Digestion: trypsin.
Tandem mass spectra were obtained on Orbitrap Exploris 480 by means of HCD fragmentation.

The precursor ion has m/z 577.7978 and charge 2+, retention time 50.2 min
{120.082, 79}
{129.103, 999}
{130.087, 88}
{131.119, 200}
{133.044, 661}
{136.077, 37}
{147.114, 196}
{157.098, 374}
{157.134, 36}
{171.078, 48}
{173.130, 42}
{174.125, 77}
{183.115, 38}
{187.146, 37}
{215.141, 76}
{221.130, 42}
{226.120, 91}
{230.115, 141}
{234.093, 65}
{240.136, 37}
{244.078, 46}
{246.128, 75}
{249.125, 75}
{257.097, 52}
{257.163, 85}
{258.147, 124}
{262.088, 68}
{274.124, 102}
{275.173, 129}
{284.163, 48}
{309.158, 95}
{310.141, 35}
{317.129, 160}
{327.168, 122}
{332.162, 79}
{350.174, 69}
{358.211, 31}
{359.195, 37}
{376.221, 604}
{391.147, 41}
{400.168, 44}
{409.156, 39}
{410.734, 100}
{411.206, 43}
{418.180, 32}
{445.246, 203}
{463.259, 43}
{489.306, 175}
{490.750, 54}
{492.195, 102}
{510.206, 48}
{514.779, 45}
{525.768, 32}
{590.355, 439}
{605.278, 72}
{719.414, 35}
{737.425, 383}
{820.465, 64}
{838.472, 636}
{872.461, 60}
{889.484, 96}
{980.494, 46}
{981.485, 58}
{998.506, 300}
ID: [+43.0058]-LC[+57.0215]TFTITQK
Probability correct: 85%
Other possibilities: another sequence or form 15%
Formula: C50H83N13O16S
Explained intensity: 79%
Bonds covered: 8 of 8
Order not fixed by the main ion series: none
Explained peaks:
immonium F: 120.082
a1: 129.103
y1-NH3: 130.087
immonium C(cam): 133.044
y1: 147.114
b1: 157.098
internal TI-CO: 187.146
internal TI: 215.141
internal TF-CO: 221.130
internal TQ: 230.115
internal C[+57.0215]T-CO: 234.093
internal C[+57.0215]T-H2O: 244.078
internal TF: 249.125
y2-H2O: 257.163
y2-NH3: 258.147
internal C[+57.0215]T: 262.088
y2: 275.173
b2: 317.129
internal TFT-H2O: 332.162
internal TFT: 350.174
y3-H2O: 358.211
y3-NH3: 359.195
y3: 376.221
internal C[+57.0215]TF-H2O: 391.147
b3-H2O: 400.168
internal C[+57.0215]TF: 409.156
y7-H2O++: 410.734
b3: 418.180
internal TFTI: 463.259
y4: 489.306
y8-H2O++: 490.750
internal C[+57.0215]TFT: 510.206
y5: 590.355
y6-H2O: 719.414
y6: 737.425
y7-H2O: 820.465
y7: 838.472
y8-H2O: 980.494
y8-NH3: 981.485
y8: 998.506